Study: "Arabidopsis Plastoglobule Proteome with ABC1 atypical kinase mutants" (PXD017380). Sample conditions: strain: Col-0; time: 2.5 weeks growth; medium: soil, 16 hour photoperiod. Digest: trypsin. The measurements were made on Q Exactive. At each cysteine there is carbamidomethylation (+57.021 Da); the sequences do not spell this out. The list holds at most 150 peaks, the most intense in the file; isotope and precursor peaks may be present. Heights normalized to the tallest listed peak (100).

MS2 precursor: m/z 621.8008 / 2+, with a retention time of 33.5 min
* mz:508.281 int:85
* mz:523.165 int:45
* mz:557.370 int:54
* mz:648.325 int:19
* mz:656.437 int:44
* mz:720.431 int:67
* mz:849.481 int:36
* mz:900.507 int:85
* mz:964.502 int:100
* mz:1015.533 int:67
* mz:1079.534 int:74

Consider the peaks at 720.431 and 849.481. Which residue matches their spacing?
Delta = 129.050; match: glutamate (E) (residue mass 129.043).

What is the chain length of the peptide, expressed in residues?
The peptide is 10 residues long.

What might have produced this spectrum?
YDDEVITM[Oxidation]LK
Posterior probability: 0.99

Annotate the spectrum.
508.281: y4+ | 523.165: b4+ | 557.370: y5-CH4SO+ | 656.437: y6-CH4SO+ | 720.431: y6+ | 849.481: y7+ | 900.507: y8-CH4SO+ | 964.502: y8+ | 1015.533: y9-CH4SO+ | 1079.534: y9+

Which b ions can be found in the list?
b4.